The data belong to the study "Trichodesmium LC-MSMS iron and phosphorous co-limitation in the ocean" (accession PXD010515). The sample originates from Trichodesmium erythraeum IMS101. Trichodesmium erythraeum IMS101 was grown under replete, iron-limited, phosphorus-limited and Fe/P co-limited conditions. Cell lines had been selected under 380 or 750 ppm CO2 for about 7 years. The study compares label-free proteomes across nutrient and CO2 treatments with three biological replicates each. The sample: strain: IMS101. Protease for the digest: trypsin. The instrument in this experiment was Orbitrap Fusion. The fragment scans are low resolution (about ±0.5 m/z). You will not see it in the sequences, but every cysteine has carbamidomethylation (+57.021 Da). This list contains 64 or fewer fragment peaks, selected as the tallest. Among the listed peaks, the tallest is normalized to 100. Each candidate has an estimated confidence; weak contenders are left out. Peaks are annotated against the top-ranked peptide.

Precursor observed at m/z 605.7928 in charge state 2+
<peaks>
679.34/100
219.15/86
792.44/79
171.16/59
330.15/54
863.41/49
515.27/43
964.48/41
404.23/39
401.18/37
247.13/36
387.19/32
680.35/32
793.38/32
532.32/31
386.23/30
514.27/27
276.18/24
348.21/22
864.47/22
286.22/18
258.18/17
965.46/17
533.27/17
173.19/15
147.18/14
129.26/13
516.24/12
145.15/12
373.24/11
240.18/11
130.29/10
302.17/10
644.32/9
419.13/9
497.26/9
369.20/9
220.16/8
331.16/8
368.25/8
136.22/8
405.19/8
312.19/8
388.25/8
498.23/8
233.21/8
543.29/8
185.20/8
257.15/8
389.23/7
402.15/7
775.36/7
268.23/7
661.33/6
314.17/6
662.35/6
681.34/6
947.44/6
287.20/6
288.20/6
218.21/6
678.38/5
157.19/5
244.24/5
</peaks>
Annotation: 147.18: y1; 219.15: a2; 247.13: b2; 258.18: y2-H2O; 276.18: y2; 330.15: b3-H2O; 348.21: b3; 386.23: y3-H2O; 387.19: y3-NH3; 388.25: y3-NH3 13C; 401.18: b4-H2O; 404.23: y3; 405.19: y3 13C; 419.13: b4; 514.27: b5-H2O or y4-H2O; 532.32: y4 or b5; 679.34: y5; 680.35: y5 13C; 775.36: y6-NH3; 792.44: y6; 793.38: y6 13C; 863.41: y7; 864.47: y7 13C; 947.44: y8-NH3; 964.48: y8; 965.46: y8 13C
Interpretation: DMTALFQQEK - 99%
Modified residues: none; Elemental formula: C52H83N13O18S; Precursor mass error: +0.9 ppm; Cleavages seen: 7 of 9; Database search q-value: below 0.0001; From protein: ATP-binding region, ATPase-like (Tery_4127, Q10X89); Organism: Trichodesmium erythraeum